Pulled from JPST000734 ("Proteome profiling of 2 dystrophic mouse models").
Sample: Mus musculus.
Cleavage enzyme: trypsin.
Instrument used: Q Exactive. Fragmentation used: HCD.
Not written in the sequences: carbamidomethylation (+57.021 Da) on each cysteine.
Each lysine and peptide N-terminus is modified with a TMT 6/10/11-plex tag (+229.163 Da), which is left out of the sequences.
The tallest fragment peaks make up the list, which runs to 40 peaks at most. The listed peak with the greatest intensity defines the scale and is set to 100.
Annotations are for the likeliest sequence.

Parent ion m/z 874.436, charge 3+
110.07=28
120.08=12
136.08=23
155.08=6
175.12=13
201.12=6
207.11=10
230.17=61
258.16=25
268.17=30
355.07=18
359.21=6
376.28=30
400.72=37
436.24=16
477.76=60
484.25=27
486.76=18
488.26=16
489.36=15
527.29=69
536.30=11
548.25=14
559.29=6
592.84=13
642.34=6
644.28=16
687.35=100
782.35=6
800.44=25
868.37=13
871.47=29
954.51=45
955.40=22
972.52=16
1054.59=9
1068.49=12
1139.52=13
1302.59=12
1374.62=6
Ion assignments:
mz,ion
110.07,imm. H
136.08,imm. Y
175.12,y1
230.17,tag ion
258.16,y2-CH4SO
359.21,b1
484.25,y4-CH4SO
488.26,b2
548.25,y4
559.29,b3
644.28,y5-CH4SO
687.35,b4
800.44,b5
868.37,y7-CH4SO
871.47,b6
954.51,b7-H2O
955.40,y8-CH4SO
972.52,b7
1068.49,y9-CH4SO
1139.52,y10-CH4SO
1302.59,y11-CH4SO
Hits:
#1 EEAQLATVLAYALSSHCPEM(ox)R 90%
Mods: oxidation on M20
Elemental formula: C109[13C]4H182N29[15N]O37S2
Calculated mass: 2620.2828 Da
Share of listed intensity explained: 58%
Protein's organism: Mus musculus